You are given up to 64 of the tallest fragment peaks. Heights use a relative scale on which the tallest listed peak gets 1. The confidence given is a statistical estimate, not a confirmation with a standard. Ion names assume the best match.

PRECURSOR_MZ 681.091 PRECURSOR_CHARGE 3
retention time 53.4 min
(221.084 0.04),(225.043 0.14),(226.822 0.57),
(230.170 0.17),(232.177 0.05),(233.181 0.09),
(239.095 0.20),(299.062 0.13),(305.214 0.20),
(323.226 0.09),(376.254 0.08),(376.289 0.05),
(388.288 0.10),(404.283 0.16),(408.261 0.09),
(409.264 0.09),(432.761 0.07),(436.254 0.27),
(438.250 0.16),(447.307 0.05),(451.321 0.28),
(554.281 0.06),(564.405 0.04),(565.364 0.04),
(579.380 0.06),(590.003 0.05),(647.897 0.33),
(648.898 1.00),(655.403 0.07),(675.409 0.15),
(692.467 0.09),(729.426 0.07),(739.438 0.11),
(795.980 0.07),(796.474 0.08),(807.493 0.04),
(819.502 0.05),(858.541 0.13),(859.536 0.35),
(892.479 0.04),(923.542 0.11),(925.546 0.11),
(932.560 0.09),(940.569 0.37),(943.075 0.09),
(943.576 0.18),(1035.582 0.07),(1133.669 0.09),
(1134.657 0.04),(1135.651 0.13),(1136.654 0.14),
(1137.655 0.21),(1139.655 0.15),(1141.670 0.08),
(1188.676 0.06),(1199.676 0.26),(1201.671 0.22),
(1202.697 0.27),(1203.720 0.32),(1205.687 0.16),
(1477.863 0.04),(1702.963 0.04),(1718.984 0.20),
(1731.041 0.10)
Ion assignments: y(1) = 451.321; y(2) = 564.405; y(3) = 692.467; y(4) = 807.493; y(6) = 1035.582; y(9)++ = 819.502; b(1) = 404.283; b(3)++ = 447.307; b(7)++ = 675.409; b(8) = 1477.863; b(8)++ = 739.438; b(9)++ = 795.980; a(1) = 376.289; intact tag = 305.214; b(9)++ iso1 = 796.474
Best hit: (tmtpro)-VGK(tmtpro)INNDQIK(tmtpro)
Assignment confidence: 0.90
Chemical formula: C72[13C]21H160N18[15N]6O25
Explained intensity: 16%
From protein: Large ribosomal subunit protein uL11 (rplK, P62432)
Taxon: Bdellovibrio bacteriovorus

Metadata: The sample was taken from Bdellovibrio bacteriovorus HD100. Conditions of this sample: strain: HD100 and K-12 MG1655; material: cell pellet; genotype: wild type; medium: Ca/HEPES buffer. Proteolytic enzyme: trypsin. Recorded on Orbitrap Fusion Lumos.